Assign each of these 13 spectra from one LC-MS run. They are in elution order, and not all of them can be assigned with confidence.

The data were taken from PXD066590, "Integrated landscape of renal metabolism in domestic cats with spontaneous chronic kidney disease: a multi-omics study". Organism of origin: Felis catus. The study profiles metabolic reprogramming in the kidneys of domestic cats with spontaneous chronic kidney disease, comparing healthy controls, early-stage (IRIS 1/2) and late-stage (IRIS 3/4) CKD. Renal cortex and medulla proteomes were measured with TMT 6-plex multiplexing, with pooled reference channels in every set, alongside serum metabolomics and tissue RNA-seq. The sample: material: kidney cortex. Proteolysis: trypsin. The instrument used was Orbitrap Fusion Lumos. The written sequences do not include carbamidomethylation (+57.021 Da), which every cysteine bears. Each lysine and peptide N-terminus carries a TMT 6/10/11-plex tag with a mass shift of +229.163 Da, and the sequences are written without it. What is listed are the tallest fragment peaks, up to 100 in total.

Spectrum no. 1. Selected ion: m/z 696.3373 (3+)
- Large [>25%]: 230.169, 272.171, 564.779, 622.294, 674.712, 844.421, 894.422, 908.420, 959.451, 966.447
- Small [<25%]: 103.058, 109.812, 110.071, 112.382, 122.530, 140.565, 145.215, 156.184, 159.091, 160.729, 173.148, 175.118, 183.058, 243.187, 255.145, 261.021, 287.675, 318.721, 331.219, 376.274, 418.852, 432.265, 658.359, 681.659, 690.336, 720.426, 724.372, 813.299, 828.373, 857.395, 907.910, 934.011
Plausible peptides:
1) TTPEADDWSNPSREPR: good
Calculated monoisotopic mass: 2085.9919 Da; Source protein: Protein-serine/threonine kinase (PDK3, A0ABI7YB08)
Ion assignments: 175.12 = y1; 272.17 = y2; 564.78 = y9²⁺; 622.29 = y10²⁺; 828.37 = y14²⁺; 331.22 = b1; 432.27 = b2; 658.36 = b4; 844.42 = b6; 959.45 = b7; 908.42 = b14²⁺; 255.15 = y2-NH3; 724.37 = y6-NH3; 690.34 = parent-H2O³⁺; 159.09 = Imm-W; 230.17 = cleaved tag

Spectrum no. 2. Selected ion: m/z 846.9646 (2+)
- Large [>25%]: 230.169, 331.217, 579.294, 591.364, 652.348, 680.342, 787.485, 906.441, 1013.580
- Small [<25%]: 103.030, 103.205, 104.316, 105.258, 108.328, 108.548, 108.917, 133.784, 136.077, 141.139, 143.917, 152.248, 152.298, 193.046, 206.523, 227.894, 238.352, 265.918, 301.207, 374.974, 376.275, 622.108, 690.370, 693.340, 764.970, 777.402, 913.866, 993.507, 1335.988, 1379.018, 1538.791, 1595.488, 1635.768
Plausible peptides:
1) TYGEPEPVGASK: firm
Calculated monoisotopic mass: 1691.9136 Da; Source protein: LEM domain-containing protein (EMD, A0ABI7VTM4)
Ion assignments: 376.28 = y1; 591.36 = y4; 787.49 = y6; 1013.58 = y8; 331.22 = b1; 680.34 = b4; 777.40 = b5; 906.44 = b6; 652.35 = a4; 136.08 = Imm-Y; 230.17 = cleaved tag

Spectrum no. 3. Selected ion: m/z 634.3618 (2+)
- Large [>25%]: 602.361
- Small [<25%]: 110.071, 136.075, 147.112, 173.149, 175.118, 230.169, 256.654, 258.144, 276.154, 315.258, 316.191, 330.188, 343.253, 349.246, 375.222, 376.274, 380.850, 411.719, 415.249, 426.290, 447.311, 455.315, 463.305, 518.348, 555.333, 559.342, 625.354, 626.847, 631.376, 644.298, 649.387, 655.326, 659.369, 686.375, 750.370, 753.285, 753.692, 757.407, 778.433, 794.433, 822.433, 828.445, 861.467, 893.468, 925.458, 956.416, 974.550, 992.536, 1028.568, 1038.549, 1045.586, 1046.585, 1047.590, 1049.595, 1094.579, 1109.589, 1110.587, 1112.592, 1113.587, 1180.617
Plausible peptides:
1) IM[+15.9949]EMAAK: good
Calculated monoisotopic mass: 1266.7082 Da; Source protein: Aldehyde dehydrogenase domain-containing protein (ALDH9A1, A0ABI7W1L9)
Ion assignments: 376.27 = y1; 447.31 = y2; 518.35 = y3; 649.39 = y4; 778.43 = y5; 925.46 = y6; 343.25 = b1; 750.37 = b4; 631.38 = y4-H2O; 861.47 = y6-CH4SO; 426.29 = b2-CH4SO; 555.33 = b3-CH4SO; 686.38 = b4-CH4SO; 757.41 = b5-CH4SO; 828.45 = b6-CH4SO; 315.26 = a1; 602.36 = parent-CH4SO²⁺; 625.35 = parent-H2O²⁺; 230.17 = cleaved tag

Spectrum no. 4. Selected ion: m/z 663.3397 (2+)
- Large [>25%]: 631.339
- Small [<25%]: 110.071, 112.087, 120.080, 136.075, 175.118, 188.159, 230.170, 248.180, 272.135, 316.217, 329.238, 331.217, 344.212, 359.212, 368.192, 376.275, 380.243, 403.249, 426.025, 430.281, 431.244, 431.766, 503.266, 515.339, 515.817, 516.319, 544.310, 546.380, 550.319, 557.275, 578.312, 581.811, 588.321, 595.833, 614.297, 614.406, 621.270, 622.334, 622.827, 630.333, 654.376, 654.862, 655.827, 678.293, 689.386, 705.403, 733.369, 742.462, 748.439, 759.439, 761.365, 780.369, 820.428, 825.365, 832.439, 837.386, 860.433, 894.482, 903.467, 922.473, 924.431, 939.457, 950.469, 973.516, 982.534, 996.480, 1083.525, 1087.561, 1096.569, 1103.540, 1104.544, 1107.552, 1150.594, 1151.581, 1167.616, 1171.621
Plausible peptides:
1) EM[+15.9949]DGFVLNR: good
Calculated monoisotopic mass: 1324.6648 Da; Source protein: Crystallin lambda 1 (CRYL1, A0ABI7YSK2)
Ion assignments: 175.12 = y1; 705.40 = y6; 820.43 = y7; 359.21 = b1; 621.27 = b3; 678.29 = b4; 825.37 = b5; 924.43 = b6; 272.14 = y2-NH3; 903.47 = y8-CH4SO; 557.28 = b3-CH4SO; 614.30 = b4-CH4SO; 761.37 = b5-CH4SO; 860.43 = b6-CH4SO; 973.52 = b7-CH4SO; 1087.56 = b8-CH4SO; 331.22 = a1; 631.34 = parent-CH4SO²⁺; 112.09 = Imm-R-NH3; 120.08 = Imm-F; 230.17 = cleaved tag

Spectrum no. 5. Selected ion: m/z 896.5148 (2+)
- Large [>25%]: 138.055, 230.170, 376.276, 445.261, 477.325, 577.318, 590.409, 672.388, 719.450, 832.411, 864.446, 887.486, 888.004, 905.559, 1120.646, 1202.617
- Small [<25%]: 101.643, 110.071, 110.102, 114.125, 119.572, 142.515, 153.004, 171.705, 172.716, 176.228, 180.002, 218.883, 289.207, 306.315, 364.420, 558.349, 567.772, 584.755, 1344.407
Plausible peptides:
1) SQLNSQSVEITK: firm
Calculated monoisotopic mass: 1791.0144 Da; Source protein: General vesicular transport factor p115 (USO1, A0ABI7X9N0)
Ion assignments: 376.28 = y1; 477.33 = y2; 590.41 = y3; 719.45 = y4; 905.56 = y6; 1120.65 = y8; 445.26 = b2; 558.35 = b3; 672.39 = b4; 887.49 = b6; 1202.62 = b9; 289.21 = a1; 888.00 = parent-NH3²⁺; 230.17 = cleaved tag

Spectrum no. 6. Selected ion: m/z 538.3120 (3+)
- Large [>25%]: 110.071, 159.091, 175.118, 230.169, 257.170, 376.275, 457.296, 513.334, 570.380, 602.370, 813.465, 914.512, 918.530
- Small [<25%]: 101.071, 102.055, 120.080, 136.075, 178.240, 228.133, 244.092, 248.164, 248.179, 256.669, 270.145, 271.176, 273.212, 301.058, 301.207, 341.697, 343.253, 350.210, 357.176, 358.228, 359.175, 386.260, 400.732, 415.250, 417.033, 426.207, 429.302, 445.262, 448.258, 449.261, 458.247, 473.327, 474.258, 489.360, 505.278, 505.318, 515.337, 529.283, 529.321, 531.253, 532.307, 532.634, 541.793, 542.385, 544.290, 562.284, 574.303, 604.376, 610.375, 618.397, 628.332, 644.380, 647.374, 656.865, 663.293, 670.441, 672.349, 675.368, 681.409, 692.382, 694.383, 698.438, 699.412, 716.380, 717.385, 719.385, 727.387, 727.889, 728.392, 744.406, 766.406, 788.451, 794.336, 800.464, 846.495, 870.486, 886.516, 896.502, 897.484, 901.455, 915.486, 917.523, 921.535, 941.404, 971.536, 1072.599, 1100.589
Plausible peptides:
1) AGVIQDTWHK: firm
Calculated monoisotopic mass: 1611.9139 Da; Source protein: Ribosome receptor lysine/proline rich domain-containing protein (RRBP1, A0ABI7VW53)
Ion assignments: 376.28 = y1; 513.33 = y2; 257.17 = y2²⁺; 699.41 = y3; 350.21 = y3²⁺; 800.46 = y4; 400.73 = y4²⁺; 915.49 = y5; 458.25 = y5²⁺; 656.87 = y9²⁺; 301.21 = b1; 358.23 = b2; 457.30 = b3; 570.38 = b4; 698.44 = b5; 813.47 = b6; 914.51 = b7; 1100.59 = b8; 341.70 = y3-NH3²⁺; 681.41 = b5-NH3; 896.50 = b7-H2O; 897.48 = b7-NH3; 273.21 = a1; 429.30 = a3; 542.39 = a4; 670.44 = a5; 886.52 = a7; 1072.60 = a8; 532.31 = parent-H2O³⁺; 532.63 = parent-NH3³⁺; 244.09 = int. QD; 357.18 = int. IQD; 101.07 = Imm-Q; 110.07 = Imm-H; 159.09 = Imm-W; 230.17 = cleaved tag

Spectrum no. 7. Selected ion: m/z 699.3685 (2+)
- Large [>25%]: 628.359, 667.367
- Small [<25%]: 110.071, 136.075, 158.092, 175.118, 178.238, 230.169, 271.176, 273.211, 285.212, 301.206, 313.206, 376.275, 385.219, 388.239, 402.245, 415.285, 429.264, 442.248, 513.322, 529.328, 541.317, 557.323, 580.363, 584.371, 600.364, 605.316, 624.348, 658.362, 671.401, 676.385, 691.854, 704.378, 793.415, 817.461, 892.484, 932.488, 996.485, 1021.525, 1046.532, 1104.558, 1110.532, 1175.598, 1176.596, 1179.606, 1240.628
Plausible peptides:
1) M[+15.9949]EVYLDGGIR: good
Calculated monoisotopic mass: 1396.7223 Da; Source protein: FMN hydroxy acid dehydrogenase domain-containing protein (HAO2, A0ABI8A0E3)
Ion assignments: 175.12 = y1; 402.25 = y4; 793.42 = y7; 892.48 = y8; 1021.53 = y9; 605.32 = b3; 996.49 = b6; 1110.53 = b8; 158.09 = y1-NH3; 271.18 = y2-NH3; 385.22 = y4-NH3; 442.25 = b2-CH4SO; 541.32 = b3-CH4SO; 704.38 = b4-CH4SO; 817.46 = b5-CH4SO; 932.49 = b6-CH4SO; 1046.53 = b8-CH4SO; 667.37 = parent-CH4SO²⁺; 136.08 = Imm-Y; 230.17 = cleaved tag

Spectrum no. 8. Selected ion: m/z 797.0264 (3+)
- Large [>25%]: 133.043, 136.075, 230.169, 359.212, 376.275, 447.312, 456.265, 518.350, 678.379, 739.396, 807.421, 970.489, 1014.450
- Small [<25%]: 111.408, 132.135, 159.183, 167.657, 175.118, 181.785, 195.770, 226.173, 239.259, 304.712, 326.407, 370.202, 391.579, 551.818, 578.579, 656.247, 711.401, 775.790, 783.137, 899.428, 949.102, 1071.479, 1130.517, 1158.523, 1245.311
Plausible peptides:
1) EPPWCDGSTCYECAAK: firm
Calculated monoisotopic mass: 2388.0590 Da; Source protein: Ankyrin repeat and FYVE domain containing 1 (ANKFY1, A0ABI7XGR6)
Ion assignments: 376.28 = y1; 447.31 = y2; 518.35 = y3; 678.38 = y4; 807.42 = y5; 970.49 = y6; 1130.52 = y7; 359.21 = b1; 456.27 = b2; 739.40 = b4; 899.43 = b5; 1014.45 = b6; 1071.48 = b7; 711.40 = a4; 656.25 = int. PPWCD; 133.04 = Imm-C(cam); 136.08 = Imm-Y; 230.17 = cleaved tag

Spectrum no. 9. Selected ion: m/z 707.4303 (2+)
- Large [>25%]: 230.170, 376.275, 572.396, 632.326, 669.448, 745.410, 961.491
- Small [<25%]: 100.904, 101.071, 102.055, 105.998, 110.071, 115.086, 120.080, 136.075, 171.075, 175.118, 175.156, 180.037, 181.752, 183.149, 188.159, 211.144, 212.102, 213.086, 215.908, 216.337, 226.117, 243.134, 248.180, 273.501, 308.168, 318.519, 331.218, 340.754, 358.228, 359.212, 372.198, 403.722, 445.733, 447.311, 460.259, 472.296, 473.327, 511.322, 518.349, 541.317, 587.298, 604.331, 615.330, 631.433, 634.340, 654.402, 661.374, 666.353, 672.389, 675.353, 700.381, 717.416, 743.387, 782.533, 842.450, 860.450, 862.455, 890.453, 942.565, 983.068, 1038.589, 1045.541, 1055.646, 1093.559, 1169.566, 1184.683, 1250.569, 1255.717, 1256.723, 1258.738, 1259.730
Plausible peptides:
1) ELCLPPVK: firm
Calculated monoisotopic mass: 1412.8467 Da; Source protein: NIF system FeS cluster assembly NifU N-terminal domain-containing protein (ISCU, A0ABI8A817)
Ion assignments: 376.28 = y1; 572.40 = y3; 669.45 = y4; 782.53 = y5; 942.57 = y6; 1055.65 = y7; 359.21 = b1; 472.30 = b2; 632.33 = b3; 745.41 = b4; 1038.59 = b7; 331.22 = a1; 604.33 = a3; 717.42 = a4; 183.15 = int. LP-CO; 211.14 = int. LP; 102.06 = Imm-E; 230.17 = cleaved tag

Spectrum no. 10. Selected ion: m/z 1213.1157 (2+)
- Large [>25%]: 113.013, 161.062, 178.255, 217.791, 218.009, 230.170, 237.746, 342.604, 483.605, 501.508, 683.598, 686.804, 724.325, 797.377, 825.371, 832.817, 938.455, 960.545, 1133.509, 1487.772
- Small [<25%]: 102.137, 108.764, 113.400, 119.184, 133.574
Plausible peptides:
1) YCGNTIPDSIDTSSNIALVR: tentative
Ion assignments: 960.55 = y9; 1487.77 = y14; 724.33 = b4; 825.37 = b5; 938.46 = b6; 1133.51 = b8-NH3; 797.38 = a5; 230.17 = cleaved tag

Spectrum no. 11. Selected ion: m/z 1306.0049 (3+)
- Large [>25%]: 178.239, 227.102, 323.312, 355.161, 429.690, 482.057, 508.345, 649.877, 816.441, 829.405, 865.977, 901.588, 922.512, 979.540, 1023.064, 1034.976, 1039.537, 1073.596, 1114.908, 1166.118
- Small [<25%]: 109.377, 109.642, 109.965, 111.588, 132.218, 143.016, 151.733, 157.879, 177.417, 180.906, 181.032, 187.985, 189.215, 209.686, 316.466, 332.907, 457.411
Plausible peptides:
1) VGGTKPAGGDFGEVLNSTANASATSEPLPEQTQGGL: good
Calculated monoisotopic mass: 3914.9903 Da; Source protein: Tumor protein D52 (TPD52, A0ABI7W8N9)
Ion assignments: 829.41 = y8; 1039.54 = y10; 901.59 = b5; 649.88 = b10²⁺; 816.44 = b13²⁺; 865.98 = b14²⁺; 922.51 = b15²⁺; 979.54 = b16²⁺; 1023.06 = b17²⁺; 1166.12 = b20²⁺; 227.10 = int. EP; 355.16 = int. PEQ

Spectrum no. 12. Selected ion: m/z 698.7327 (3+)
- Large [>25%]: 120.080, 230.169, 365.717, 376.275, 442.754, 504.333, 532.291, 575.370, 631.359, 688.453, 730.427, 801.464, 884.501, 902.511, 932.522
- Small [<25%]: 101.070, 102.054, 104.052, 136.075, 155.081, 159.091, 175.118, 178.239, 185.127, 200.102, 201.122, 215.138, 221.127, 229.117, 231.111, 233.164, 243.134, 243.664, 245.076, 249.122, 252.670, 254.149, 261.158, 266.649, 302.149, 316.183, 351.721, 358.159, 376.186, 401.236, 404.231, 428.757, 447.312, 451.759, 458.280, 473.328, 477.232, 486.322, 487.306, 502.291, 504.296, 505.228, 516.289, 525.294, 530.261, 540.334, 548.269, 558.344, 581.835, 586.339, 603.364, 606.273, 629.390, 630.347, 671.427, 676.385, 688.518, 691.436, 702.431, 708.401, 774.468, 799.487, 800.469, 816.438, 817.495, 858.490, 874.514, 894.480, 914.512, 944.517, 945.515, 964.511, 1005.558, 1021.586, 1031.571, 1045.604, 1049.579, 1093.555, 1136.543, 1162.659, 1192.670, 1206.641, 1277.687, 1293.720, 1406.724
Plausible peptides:
1) SSQVVATFLDELAQK: firm
Calculated monoisotopic mass: 2093.1774 Da; Source protein: Thimet oligopeptidase (THOP1, A0ABI7YAK7)
Ion assignments: 376.28 = y1; 504.33 = y2; 252.67 = y2²⁺; 575.37 = y3; 688.45 = y4; 817.50 = y5; 932.52 = y6; 1045.60 = y7; 1192.67 = y8; 1293.72 = y9; 404.23 = b2; 532.29 = b3; 631.36 = b4; 730.43 = b5; 801.46 = b6; 902.51 = b7; 1049.58 = b8; 1162.66 = b9; 1277.69 = b10; 1406.72 = b11; 486.32 = y2-H2O; 487.31 = y2-NH3; 558.34 = y3-NH3; 671.43 = y4-NH3; 799.49 = y5-H2O; 800.47 = y5-NH3; 914.51 = y6-H2O; 884.50 = b7-H2O; 1031.57 = b8-H2O; 504.30 = a3; 603.36 = a4; 702.43 = a5; 874.51 = a7; 1021.59 = a8; 185.13 = int. LA; 200.10 = int. AQ; 201.12 = int. LD-CO; 215.14 = int. EL-CO; 221.13 = int. TF-CO; 229.12 = int. LD; 231.11 = int. TF-H2O; 233.16 = int. FL-CO; 243.13 = int. EL; 245.08 = int. DE; 249.12 = int. TF; 261.16 = int. FL; 358.16 = int. LDE; 376.19 = int. FLD; 477.23 = int. TFLD; 505.23 = int. FLDE; 101.07 = Imm-Q; 102.05 = Imm-E; 120.08 = Imm-F; 230.17 = cleaved tag

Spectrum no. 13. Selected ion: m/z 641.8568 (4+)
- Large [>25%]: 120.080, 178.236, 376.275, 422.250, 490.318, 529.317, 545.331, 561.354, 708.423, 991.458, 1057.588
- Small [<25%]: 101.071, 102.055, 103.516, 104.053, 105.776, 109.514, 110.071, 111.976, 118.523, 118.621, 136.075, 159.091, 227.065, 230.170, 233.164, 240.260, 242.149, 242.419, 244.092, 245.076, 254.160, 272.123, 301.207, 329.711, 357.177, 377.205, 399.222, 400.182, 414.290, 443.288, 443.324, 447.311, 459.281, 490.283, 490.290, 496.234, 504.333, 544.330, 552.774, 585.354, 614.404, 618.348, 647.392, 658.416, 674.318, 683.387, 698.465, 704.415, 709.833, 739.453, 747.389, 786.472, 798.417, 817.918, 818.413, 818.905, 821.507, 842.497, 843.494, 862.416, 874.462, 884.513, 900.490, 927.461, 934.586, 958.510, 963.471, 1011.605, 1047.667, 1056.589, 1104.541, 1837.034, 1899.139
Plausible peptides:
1) M[+15.9949]LQEDELQDAVLLLFANK: firm
Calculated monoisotopic mass: 2563.3973 Da
Ion assignments: 376.28 = y1; 490.32 = y2; 561.35 = y3; 708.42 = y4; 821.51 = y5; 934.59 = y6; 1047.67 = y7; 377.21 = b1; 490.29 = b2; 618.35 = b3; 747.39 = b4; 862.42 = b5; 991.46 = b6; 1104.54 = b7; 544.33 = y3-NH3; 459.28 = y6-NH3²⁺; 843.49 = y13-NH3²⁺; 683.39 = b4-CH4SO; 798.42 = b5-CH4SO; 927.46 = b6-CH4SO; 357.18 = int. LQD; 399.22 = int. DAVL; 101.07 = Imm-Q; 102.06 = Imm-E; 104.05 = Imm-M; 120.08 = Imm-F; 230.17 = cleaved tag